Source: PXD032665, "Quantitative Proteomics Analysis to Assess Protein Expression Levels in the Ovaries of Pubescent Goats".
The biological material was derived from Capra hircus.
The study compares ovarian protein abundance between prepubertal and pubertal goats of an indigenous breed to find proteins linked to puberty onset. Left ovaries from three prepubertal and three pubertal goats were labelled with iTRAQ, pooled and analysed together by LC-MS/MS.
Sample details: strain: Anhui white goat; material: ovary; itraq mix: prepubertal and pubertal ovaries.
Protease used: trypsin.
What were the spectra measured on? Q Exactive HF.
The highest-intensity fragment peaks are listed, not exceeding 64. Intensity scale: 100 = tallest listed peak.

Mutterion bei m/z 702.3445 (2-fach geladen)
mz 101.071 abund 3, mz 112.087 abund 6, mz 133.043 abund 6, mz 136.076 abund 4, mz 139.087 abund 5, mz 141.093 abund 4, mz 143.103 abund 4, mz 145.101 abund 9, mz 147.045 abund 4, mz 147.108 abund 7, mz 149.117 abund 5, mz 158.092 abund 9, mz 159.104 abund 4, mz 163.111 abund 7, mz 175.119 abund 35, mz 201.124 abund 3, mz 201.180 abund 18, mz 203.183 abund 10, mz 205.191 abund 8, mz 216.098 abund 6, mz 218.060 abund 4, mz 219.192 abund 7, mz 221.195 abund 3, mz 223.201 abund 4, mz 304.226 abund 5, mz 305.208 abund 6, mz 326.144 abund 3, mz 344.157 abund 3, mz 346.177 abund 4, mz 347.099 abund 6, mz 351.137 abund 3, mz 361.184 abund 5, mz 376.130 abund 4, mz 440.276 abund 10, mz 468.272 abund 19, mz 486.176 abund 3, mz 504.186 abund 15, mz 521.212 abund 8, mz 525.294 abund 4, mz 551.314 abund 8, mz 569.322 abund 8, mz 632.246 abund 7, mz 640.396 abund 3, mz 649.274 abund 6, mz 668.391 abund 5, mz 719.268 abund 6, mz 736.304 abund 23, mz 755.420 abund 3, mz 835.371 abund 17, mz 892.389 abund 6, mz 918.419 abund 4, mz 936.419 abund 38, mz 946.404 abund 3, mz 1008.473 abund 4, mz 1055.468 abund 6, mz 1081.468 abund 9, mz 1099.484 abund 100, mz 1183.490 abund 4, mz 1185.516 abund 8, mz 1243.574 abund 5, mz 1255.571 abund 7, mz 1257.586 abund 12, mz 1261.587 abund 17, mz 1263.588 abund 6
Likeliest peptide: [+304.2054]-YTVSQC[+57.0215]GQ[+0.9840]R
Certainty: near certain
Mods: an iTRAQ 8-plex tag on the N-terminus, carbamidomethylation on C6 and deamidation on Q8
Calculated mass: 1402.6818 Da
Bonds covered: 7 of 8
Observed mass: 1402.674 Da
Stretches of unproven order: G7-Q8
Peak annotations: 101.071: immonium Q; 112.087: immonium R-NH3; 133.043: immonium C(cam); 136.076: immonium Y; 158.092: y1-NH3; 175.119: y1; 201.124: internal TV; 216.098: internal SQ; 218.060: internal C[+57.0215]G; 344.157: y3-NH3; 347.099: internal C[+57.0215]GQ[+0.9840]; 361.184: y3; 376.130: internal SQC[+57.0215]; 440.276: a1; 468.272: b1; 504.186: y4-NH3; 521.212: y4; 551.314: b2-H2O; 569.322: b2; 632.246: y5-NH3; 640.396: a3; 649.274: y5; 668.391: b3; 719.268: y6-NH3; 736.304: y6; 755.420: b4; 835.371: y7; 918.419: y8-H2O; 936.419: y8